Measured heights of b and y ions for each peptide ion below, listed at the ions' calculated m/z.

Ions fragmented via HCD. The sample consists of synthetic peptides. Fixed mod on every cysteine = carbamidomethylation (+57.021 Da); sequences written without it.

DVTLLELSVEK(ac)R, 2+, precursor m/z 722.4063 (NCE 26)
175.119, 80 <y1>
215.103, 120 <b2>
316.150, 330 <b3>
345.224, 120 <y2>
429.234, 290 <b4>
474.267, 260 <y3>
508.293, 30 <y8^2>
542.318, 180 <b5>
573.336, 290 <y4>
615.359, 60 <y10^2>
635.350, 10 <b11^2>
660.367, 770 <y5>
671.361, 200 <b6>
773.452, 630 <y6>
784.445, 100 <b7>
871.477, 40 <b8>
902.494, 1000 <y7>
1015.578, 710 <y8>
1128.662, 180 <y9>
1229.710, 110 <y10>

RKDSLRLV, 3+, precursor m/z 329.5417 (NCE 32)
118.086, 290 <y1>
143.105, 90 <b2^2>
200.619, 430 <b3^2>
231.170, 90 <y2>
244.135, 60 <b4^2>
285.203, 300 <b2>
378.727, 750 <b6^2>
387.271, 1000 <y3>
400.230, 340 <b3>
487.262, 150 <b4>
500.355, 620 <y4>
587.388, 590 <y5>
600.346, 100 <b5>
702.414, 130 <y6>

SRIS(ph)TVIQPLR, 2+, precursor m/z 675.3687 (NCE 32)
175.119, 1000 <y1>
244.140, 240 <b2>
357.224, 150 <b3>
385.256, 450 <y3>
513.314, 240 <y4>
524.223, 130 <b4>
724.339, 170 <b6>
725.467, 180 <y6>
826.515, 760 <y7>
965.482, 240 <b8>
993.513, 130 <y8>

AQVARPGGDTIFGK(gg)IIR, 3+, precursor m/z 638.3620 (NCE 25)
175.119, 70 <y1>
200.103, 300 <b2>
288.203, 50 <y2>
299.171, 60 <b3>
322.216, 20 <y4^2>
350.727, 50 <y5^2>
401.287, 50 <y3>
424.261, 310 <y6^2>
477.244, 170 <b10^2>
480.803, 70 <y7^2>
526.310, 70 <b5>
531.327, 30 <y8^2>
533.786, 110 <b11^2>
607.320, 140 <b12^2>
635.831, 20 <b13^2>
643.425, 60 <y4>
694.388, 30 <y12^2>
700.446, 390 <y5>
756.900, 30 <b14^2>
772.439, 30 <y13^2>
807.957, 380 <y14^2>
813.442, 30 <b15^2>
847.515, 630 <y6>
852.432, 70 <b9>
857.492, 1000 <y15^2>
869.984, 20 <b16^2>
921.521, 20 <y16^2>
953.480, 280 <b10>
960.599, 30 <y7>
1061.647, 20 <y8>
1066.564, 210 <b11>
1213.632, 60 <b12>

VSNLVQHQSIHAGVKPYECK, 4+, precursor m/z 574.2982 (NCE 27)
147.113, 10 <y1>
187.108, 130 <b2>
301.151, 60 <b3>
307.143, 60 <y2>
348.655, 40 <y5^2>
396.866, 10 <y10^3>
414.235, 60 <b4>
513.303, 10 <b5>
526.266, 40 <y9^2>
551.944, 80 <y14^3>
594.630, 50 <y15^3>
594.795, 50 <y10^2>
622.331, 30 <b11^2>
627.653, 260 <y16^3>
665.347, 160 <y17^3>
686.360, 20 <b13^2>
694.853, 40 <y12^2>
696.302, 60 <y5>
703.362, 580 <y18^3>
732.372, 1000 <y19^3>
735.894, 10 <b14^2>
758.882, 40 <y13^2>
799.942, 20 <b15^2>
824.397, 10 <y6>
827.412, 70 <y14^2>
891.441, 50 <y15^2>
940.975, 40 <y16^2>
980.487, 20 <y8>
1051.524, 10 <y9>

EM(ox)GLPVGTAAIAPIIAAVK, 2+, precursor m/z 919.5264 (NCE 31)
147.113, 62 <y1>
246.181, 37 <y2>
277.085, 198 <b2>
317.218, 62 <y3>
334.107, 444 <b3>
388.255, 123 <y4>
447.191, 271 <b4>
501.340, 74 <y5>
544.244, 25 <b5>
643.312, 74 <b6>
696.435, 296 <y15^2>
700.333, 12 <b7>
711.476, 481 <y7>
752.977, 12 <y16^2>
782.513, 395 <y8>
895.598, 235 <y9>
943.455, 25 <b10>
966.635, 271 <y10>
1037.672, 235 <y11>
1056.539, 12 <b11>
1127.577, 25 <b12>
1138.719, 123 <y12>
1195.741, 617 <y13>
1294.809, 62 <y14>
1391.862, 1000 <y15>
1561.968, 37 <y17>

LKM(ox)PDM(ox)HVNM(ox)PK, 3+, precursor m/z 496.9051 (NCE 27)
242.186, 372 <b2>
244.166, 103 <y2>
371.189, 77 <y6^2>
389.222, 167 <b3>
443.202, 77 <b7^2>
444.707, 487 <y7^2>
492.736, 38 <b8^2>
502.220, 77 <y8^2>
505.244, 205 <y4>
549.757, 13 <b9^2>
550.747, 782 <y9^2>
601.301, 205 <b5>
604.312, 167 <y5>
623.275, 51 <b10^2>
624.265, 1000 <y10^2>
688.312, 167 <y11^2>
741.371, 64 <y6>
1003.434, 26 <y8>
1100.486, 13 <y9>

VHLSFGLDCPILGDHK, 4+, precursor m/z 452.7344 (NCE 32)
147.113, 110 <y1>
237.135, 620 <b2>
284.172, 560 <y2>
292.663, 10 <b5^2>
321.174, 20 <b6^2>
350.219, 380 <b3>
352.171, 10 <y9^3>
377.716, 10 <b7^2>
390.224, 320 <y7^2>
399.199, 50 <y3>
435.229, 40 <b8^2>
437.251, 410 <b4>
456.220, 510 <y4>
470.239, 250 <y8^2>
527.753, 130 <y9^2>
569.304, 690 <y5>
584.319, 90 <b5>
612.806, 60 <y11^2>
641.341, 610 <b6>
682.388, 170 <y6>
754.425, 60 <b7>
779.441, 1000 <y7>
869.452, 60 <b8>
939.472, 60 <y8>
1029.482, 20 <b9>
1054.499, 70 <y9>